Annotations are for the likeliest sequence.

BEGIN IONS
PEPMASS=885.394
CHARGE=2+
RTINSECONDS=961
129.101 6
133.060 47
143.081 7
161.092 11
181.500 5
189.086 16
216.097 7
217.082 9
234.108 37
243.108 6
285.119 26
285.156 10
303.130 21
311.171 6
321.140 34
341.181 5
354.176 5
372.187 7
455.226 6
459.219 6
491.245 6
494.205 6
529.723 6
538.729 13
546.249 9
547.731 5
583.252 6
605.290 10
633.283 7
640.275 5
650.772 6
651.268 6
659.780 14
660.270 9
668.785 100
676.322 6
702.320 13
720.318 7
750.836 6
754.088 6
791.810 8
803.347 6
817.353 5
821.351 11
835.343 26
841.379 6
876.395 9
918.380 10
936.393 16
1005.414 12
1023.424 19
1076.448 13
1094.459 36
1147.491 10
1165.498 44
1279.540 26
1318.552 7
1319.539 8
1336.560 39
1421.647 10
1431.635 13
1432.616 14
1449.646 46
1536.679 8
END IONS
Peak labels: y1 = 133.06, internal-AA = 143.08, internal-TS-CO = 161.09, internal-TS = 189.09, y2-H2O = 216.10, y2-NH3 = 217.08, y2 = 234.11, internal-ANG = 243.11, internal-NGI = 285.16, y3-H2O = 303.13, y3 = 321.14, b3-H2O = 354.18, b3 = 372.19, b4 = 459.22, y5 = 491.25, b11-H2O²⁺ = 538.73, b5 = 546.25, b11²⁺ = 547.73, b12²⁺ = 583.25, y6 = 605.29, b6 = 633.28, b13²⁺ = 640.28, b14-H2O²⁺ = 659.78, b14-NH3²⁺ = 660.27, b14²⁺ = 668.79, y7 = 676.32, b7 = 720.32, b8 = 835.34, precursor-H2O²⁺ = 876.40, b9-H2O = 918.38, b9 = 936.39, b10-H2O = 1005.41, b10 = 1023.42, b11-H2O = 1076.45, b11 = 1094.46, b12-H2O = 1147.49, b12 = 1165.50, b13 = 1279.54, b14-H2O = 1318.55, b14-NH3 = 1319.54, b14 = 1336.56, a15 = 1421.65, b15-H2O = 1431.64, b15-NH3 = 1432.62, b15 = 1449.65, b16 = 1536.68
Matches:
* KDQSSSSDTSAANGISTN - very high
Calculated mass: 1768.7711 Da
From protein: DUF7733 domain-containing protein (KIW84_076359, A0A9D4VWC8)
Precursor neutral mass: 1768.773 Da
Residues the ladder does not order: K1-Q3

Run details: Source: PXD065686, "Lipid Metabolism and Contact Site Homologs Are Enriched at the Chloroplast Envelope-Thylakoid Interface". Species of origin: Lathyrus oleraceus. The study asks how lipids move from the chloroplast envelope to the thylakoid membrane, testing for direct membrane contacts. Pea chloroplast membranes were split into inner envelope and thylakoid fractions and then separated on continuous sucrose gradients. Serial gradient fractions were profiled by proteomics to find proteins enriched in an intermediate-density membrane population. Experimental condition: material: chloroplast membrane fraction; extract: sucrose gradient membrane fraction, in-gel tryptic digest. The proteins had been digested by trypsin. Instrument: Orbitrap Eclipse.